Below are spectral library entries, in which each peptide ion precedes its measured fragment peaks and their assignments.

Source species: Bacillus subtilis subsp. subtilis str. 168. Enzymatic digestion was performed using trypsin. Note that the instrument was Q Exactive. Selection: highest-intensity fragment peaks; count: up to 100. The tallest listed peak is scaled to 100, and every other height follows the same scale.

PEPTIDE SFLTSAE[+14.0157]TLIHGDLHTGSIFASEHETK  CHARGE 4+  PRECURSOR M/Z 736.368
pico 110.072 intens. 13 "Imm-H"
pico 116.071 intens. 7 "y2-NH3^2"
pico 120.081 intens. 29 "Imm-F"
pico 129.102 intens. 8 "y1-H2O"
pico 130.086 intens. 4 "y1-NH3"
pico 136.076 intens. 7
pico 142.123 intens. 2
pico 143.118 intens. 20
pico 147.113 intens. 7 "y1"
pico 157.134 intens. 8
pico 159.092 intens. 2
pico 161.092 intens. 2 "int TS-CO"
pico 161.129 intens. 2
pico 162.092 intens. 5
pico 171.077 intens. 4 "int TS-H2O"
pico 171.113 intens. 14
pico 173.129 intens. 2 "int SI-CO"
pico 175.119 intens. 2
pico 177.102 intens. 2
pico 183.150 intens. 6
pico 185.129 intens. 6
pico 185.165 intens. 4
pico 187.071 intens. 2
pico 187.107 intens. 3
pico 187.145 intens. 8 "int LT-CO"
pico 189.086 intens. 2 "int TS"
pico 197.128 intens. 2 "int LT-H2O"
pico 199.180 intens. 2
pico 201.123 intens. 2 "int SI"
pico 205.097 intens. 2
pico 207.113 intens. 100 "a2"
pico 211.144 intens. 4
pico 215.139 intens. 8 "int LT"
pico 233.164 intens. 2
pico 235.108 intens. 42 "b2"
pico 240.135 intens. 3 "int GSI-H2O"
pico 242.114 intens. 3
pico 242.150 intens. 9
pico 248.160 intens. 6 "y2"
pico 251.151 intens. 4 "int IH"
pico 258.146 intens. 8 "int GSI"
pico 260.197 intens. 4
pico 298.139 intens. 2
pico 304.168 intens. 2
pico 308.196 intens. 6
pico 348.192 intens. 6 "b3"
pico 359.194 intens. 2 "y3-H2O"
pico 361.223 intens. 7
pico 375.201 intens. 2
pico 385.172 intens. 2
pico 389.218 intens. 3
pico 403.183 intens. 2 "int TSAE[+14.0157]"
pico 423.199 intens. 2 "int IHGD"
pico 449.238 intens. 3 "b4"
pico 498.257 intens. 1
pico 514.262 intens. 3 "y4"
pico 666.312 intens. 6
pico 724.361 intens. 8
pico 730.340 intens. 6 "y6"
pico 770.378 intens. 1 "y14-NH3^2"
pico 778.896 intens. 2 "y14^2"
pico 779.390 intens. 13 "y21^3"
pico 801.382 intens. 5 "y7"
pico 802.374 intens. 2
pico 806.423 intens. 2
pico 816.409 intens. 3
pico 832.401 intens. 2
pico 837.429 intens. 3
pico 860.409 intens. 1
pico 864.910 intens. 3 "y16^2"
pico 879.461 intens. 6
pico 903.451 intens. 2 "y25^3"
pico 928.477 intens. 4
pico 938.454 intens. 3
pico 948.442 intens. 12 "y8"
pico 985.500 intens. 21
pico 989.993 intens. 5 "y18^2"
pico 1008.510 intens. 4
pico 1046.520 intens. 3 "y19^2"
pico 1052.546 intens. 2
pico 1064.537 intens. 2
pico 1065.528 intens. 20
pico 1084.570 intens. 8
pico 1085.557 intens. 2
pico 1097.046 intens. 3 "y20^2"
pico 1142.550 intens. 4
pico 1152.573 intens. 2
pico 1205.581 intens. 8 "y11"
pico 1212.602 intens. 5
pico 1288.646 intens. 6
pico 1299.622 intens. 2
pico 1300.641 intens. 9
pico 1301.628 intens. 4
pico 1306.627 intens. 8 "y12"
pico 1794.874 intens. 4 "b17"
pico 1847.865 intens. 4 "y17-H2O"
pico 1865.886 intens. 13 "y17"
pico 1979.953 intens. 4
pico 2336.160 intens. 4 "y21"
pico 2594.261 intens. 12
Confidence: high